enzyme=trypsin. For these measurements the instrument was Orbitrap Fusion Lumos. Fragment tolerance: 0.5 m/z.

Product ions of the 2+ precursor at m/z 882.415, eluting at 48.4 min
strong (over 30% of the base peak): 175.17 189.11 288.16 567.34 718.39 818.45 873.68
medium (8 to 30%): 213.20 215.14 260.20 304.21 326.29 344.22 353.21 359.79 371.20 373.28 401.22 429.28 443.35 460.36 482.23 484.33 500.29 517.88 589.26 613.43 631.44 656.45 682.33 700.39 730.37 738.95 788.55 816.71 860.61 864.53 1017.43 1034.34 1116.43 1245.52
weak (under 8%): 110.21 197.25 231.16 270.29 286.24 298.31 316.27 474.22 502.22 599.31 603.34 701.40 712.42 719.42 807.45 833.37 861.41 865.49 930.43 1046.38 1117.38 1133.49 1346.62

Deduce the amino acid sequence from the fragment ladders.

Neutral precursor mass: 1762.815 Da, from m/z 882.415 at charge 2+.

y series read C-terminus first; origin at water plus a proton (19.018):
y1 175.17: +156.15 = R
y2 304.21: +129.04 = E
y3 460.36: +156.15 = R
y4 589.26: +128.90 = E
y5 718.39: +129.13 = E
y6 833.37: +114.98 = D
y(n) 1133.49: +300.12 = a gap that may be H + Y, or N + W (this step gives no order)
Spacing between the final y ion and MH+: 630.33 = an unresolved gap

Series: b; read from: N-terminus; start: a proton (1.007):
b2 189.11: +188.10 = a gap that may be G + M, or S + T (this step gives no order)
b3 288.16: +99.05 = V
b4 401.22: +113.06 = L/I
b5 502.22: +101.00 = T
b6 631.44: +129.22 = E
b7 730.37: +98.93 = V
b(n) 1046.38: +316.01 = a gap that may be C(+57.02) + R (this step gives no order)

b 730.37 plus y 833.37 differs from the neutral mass plus two protons by 201.09 = a gap that may be N + S (this step gives no order)

These steps get as far as <188.10>VLTEV<201.09>DEERER, leaving the gaps open. L stands for leucine or isoleucine, which have the same mass.

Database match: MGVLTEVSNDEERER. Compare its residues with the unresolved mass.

MG weighs 188.062, for the gap of 188.10.
SN weighs 201.075, for the gap of 201.09.
Its calculated mass is 1762.816 Da, and the precursor gives 1762.815.

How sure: confident, 99%
Peak assignments: 175.17 is y1 | 304.21 is y2 | 460.36 is y3 | 589.26 is y4 | 718.39 is y5 | 833.37 is y6 | 517.88 is y8²⁺ | 1133.49 is y9 | 567.34 is y9²⁺ | 682.33 is y11²⁺ | 738.95 is y12²⁺ | 788.55 is y13²⁺ | 189.11 is b2 | 288.16 is b3 | 401.22 is b4 | 502.22 is b5 | 631.44 is b6 | 730.37 is b7 | 1046.38 is b10 | 286.24 is y2-H2O | 443.35 is y3-NH3 | 700.39 is y5-H2O | 930.43 is y7-NH3 | 1017.43 is y8-NH3 | 1245.52 is y10-NH3 | 1346.62 is y11-NH3 | 270.29 is b3-H2O | 484.33 is b5-H2O | 613.43 is b6-H2O | 712.42 is b7-H2O | 260.20 is a3 | 373.28 is a4 | 603.34 is a6 | 873.68 is prec-H2O²⁺ | 719.42 is y5+i